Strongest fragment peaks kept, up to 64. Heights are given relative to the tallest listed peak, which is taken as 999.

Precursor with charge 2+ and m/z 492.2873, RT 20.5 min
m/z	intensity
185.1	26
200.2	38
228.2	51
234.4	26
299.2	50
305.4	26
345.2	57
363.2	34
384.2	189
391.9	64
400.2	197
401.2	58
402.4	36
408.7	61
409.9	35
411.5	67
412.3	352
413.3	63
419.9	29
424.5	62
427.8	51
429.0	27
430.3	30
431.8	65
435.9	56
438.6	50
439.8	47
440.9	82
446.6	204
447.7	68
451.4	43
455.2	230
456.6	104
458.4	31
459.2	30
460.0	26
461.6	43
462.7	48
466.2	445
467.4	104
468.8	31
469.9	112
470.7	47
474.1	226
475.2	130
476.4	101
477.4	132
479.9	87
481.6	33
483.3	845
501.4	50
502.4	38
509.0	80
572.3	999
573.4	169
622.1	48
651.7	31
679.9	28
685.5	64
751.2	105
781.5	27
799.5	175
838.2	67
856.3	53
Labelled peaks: 501.4 -> y5, 572.3 -> y6 +A, 685.5 -> y7 +I, 799.5 -> y8 +N, 400.2 -> y8^2+, 185.1 -> b2 +LA, 299.2 -> b3 +N, 412.3 -> b4 +I, 466.2 -> b5-NH3, 384.2 -> a4, 455.2 -> a5, 413.3 -> b4 isotope, 467.4 -> b5-NH3 isotope, 573.4 -> y6 isotope
Call: LANIAPTAGR
Estimated confidence: 0.99
Also possible: nothing close
Modifications: none
Molecular formula: C42H74N14O13
Mass error: +4.1 ppm
Share of listed intensity explained: 45%
Source protein: PPIase cyclophilin-type domain-containing protein (TB927.1.1720, Q4GZ47)
Position in protein: 265-274
Taxon: Trypanosoma brucei
Stretches of unproven order: L1-A2, P6-R10

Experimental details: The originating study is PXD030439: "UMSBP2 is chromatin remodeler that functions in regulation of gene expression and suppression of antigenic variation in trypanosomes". Source organism: Trypanosoma brucei. The digestion used trypsin. How were the spectra acquired? On LTQ Orbitrap, using CID. Fragment tolerance: 0.5 m/z.